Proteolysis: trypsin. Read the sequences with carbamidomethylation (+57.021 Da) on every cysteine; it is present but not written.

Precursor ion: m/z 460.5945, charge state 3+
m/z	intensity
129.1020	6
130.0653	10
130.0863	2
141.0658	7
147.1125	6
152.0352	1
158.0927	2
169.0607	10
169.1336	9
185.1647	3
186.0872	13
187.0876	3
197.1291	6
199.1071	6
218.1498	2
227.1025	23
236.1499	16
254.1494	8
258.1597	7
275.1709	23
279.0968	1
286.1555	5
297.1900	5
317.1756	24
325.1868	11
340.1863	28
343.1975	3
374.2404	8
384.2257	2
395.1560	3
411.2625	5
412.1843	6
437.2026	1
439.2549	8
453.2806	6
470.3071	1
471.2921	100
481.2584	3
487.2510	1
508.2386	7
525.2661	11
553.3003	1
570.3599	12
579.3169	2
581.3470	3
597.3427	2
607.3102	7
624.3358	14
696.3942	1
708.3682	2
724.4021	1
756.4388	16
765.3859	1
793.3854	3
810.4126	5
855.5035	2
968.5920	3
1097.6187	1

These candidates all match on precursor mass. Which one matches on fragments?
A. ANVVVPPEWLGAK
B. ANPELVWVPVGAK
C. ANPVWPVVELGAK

B

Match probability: 99%
Peak labels: 129.1020 = y1-H2O | 130.0863 = y1-NH3 | 147.1125 = y1 | 158.0927 = a2 | 169.0607 = b2-NH3 | 169.1336 = internal-VP-CO | 186.0872 = b2 | 197.1291 = internal-VP | 199.1071 = internal-PE-CO | 218.1498 = y2 | 227.1025 = internal-PE | 236.1499 = y5++ | 254.1494 = internal-PVG | 258.1597 = internal-VW-CO | 275.1709 = y3 | 286.1555 = internal-VW | 325.1868 = internal-PVGA | 340.1863 = internal-PEL | 374.2404 = y4 | 395.1560 = b4-NH3 | 412.1843 = b4 | 439.2549 = internal-PELV | 471.2921 = y5 | 508.2386 = b5-NH3 | 525.2661 = b5 | 570.3599 = y6 | 607.3102 = b6-NH3 | 624.3358 = b6 | 724.4021 = internal-PELVWV | 756.4388 = y7 | 793.3854 = b7-NH3 | 810.4126 = b7 | 855.5035 = y8 | 968.5920 = y9